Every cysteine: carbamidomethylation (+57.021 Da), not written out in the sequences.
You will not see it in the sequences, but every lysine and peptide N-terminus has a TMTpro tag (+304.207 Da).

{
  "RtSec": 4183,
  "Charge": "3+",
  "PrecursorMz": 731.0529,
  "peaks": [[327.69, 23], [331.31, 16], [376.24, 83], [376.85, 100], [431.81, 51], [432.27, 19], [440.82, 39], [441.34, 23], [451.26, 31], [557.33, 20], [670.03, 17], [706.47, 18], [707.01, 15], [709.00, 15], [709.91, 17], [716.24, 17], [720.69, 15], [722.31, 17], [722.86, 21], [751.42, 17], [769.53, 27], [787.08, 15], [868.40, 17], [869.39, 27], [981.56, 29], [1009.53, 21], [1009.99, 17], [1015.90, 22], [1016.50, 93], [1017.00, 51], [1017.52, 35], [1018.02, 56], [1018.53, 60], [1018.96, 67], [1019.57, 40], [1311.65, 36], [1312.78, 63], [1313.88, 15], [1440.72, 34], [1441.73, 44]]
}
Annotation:
* 327.69 = y5++
* 331.31 = y2
* 376.24 = a1
* 440.82 = y7++
* 557.33 = y4
* 720.69 = b11++
* 751.42 = y6
* 769.53 = b12++ or b4
* 868.40 = b5
* 981.56 = b6
* 1311.65 = b10
* 1440.72 = b11
Assignment: VSMFVLGTGDEPPPERR, 0.99
Molecular formula: C90[13C]7H156N24[15N]2O29S; Mass error: -2.7 ppm; Backbone bonds with an ion: 7 of 16; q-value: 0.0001; Protein: Myoferlin (MYOF, Q9NZM1); Protein positions: 318-334; Residues whose order the peaks leave open: V1-V5, G7-D10, P14-E15

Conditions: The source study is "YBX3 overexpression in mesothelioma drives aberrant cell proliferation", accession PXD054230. The analysed material came from Homo sapiens. The sample: material: cultured cells; mixed conditions: mesothelioma patient-derived cell lines 7T, 8T, 13T and healthy primary control cells. The protease used was trypsin. Note that the data were acquired on Orbitrap Fusion Lumos with CID fragmentation. Expect fragment mass errors of up to 0.5 m/z.